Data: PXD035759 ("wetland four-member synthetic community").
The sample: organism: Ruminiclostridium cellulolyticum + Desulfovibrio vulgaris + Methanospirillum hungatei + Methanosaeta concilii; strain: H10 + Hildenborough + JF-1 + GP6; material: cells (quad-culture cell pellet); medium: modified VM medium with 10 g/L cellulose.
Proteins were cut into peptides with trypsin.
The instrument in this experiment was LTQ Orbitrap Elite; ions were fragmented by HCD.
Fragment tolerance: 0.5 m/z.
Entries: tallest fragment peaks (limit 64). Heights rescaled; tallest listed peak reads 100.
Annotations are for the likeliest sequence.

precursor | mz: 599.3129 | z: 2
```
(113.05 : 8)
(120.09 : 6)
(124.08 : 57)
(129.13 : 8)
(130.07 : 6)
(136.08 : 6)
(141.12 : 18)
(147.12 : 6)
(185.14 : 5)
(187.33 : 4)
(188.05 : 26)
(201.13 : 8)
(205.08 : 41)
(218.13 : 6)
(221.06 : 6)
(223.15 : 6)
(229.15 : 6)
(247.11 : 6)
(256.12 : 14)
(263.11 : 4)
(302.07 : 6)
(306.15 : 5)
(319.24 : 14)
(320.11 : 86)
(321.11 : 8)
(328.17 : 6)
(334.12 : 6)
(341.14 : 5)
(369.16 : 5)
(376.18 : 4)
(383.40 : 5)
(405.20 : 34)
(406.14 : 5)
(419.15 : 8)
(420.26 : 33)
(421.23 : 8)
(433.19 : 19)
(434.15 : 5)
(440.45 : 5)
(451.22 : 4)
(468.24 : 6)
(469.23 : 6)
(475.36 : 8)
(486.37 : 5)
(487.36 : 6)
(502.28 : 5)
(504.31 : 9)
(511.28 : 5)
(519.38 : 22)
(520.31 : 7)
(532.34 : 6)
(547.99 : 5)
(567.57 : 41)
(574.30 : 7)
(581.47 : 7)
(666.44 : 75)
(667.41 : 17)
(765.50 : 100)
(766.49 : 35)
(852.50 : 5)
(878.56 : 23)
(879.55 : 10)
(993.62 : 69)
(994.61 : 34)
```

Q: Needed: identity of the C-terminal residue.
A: The residue is lysine (K).

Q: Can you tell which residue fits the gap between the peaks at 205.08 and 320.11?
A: Spacing 115.03 -> aspartate (D), residue mass 115.03.

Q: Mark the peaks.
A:
ion	m/z
immonium F	120.09
y_1-H2O	129.13
y_1	147.12
b_2-NH3	188.05
y_2-NH3	201.13
b_2	205.08
y_2	218.13
y_3	319.24
b_3	320.11
y_7^2	383.40
a_4	405.20
y_4	420.26
y_4+i	421.23
b_4	433.19
b_4+i	434.15
y_5-NH3	502.28
a_5	504.31
y_5	519.38
y_5+i	520.31
b_5	532.34
y_6	666.44
y_6+i	667.41
y_7	765.50
y_7+i	766.49
y_8	878.56
y_9	993.62
y_9+i	994.61

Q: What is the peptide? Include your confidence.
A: GM[+15.9949]DIVFVTTAK
Match probability: 0.99

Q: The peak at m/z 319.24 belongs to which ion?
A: The peak at m/z 319.24 is y_3: the last 3 residues (TAK), charge 1+.

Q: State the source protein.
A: Large ribosomal subunit protein uL5 (rplE, B8I7Z1, Ruminiclostridium cellulolyticum), residues 151 to 161.

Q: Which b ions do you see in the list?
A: b2, b3, b4 and b5.

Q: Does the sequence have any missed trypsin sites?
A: None.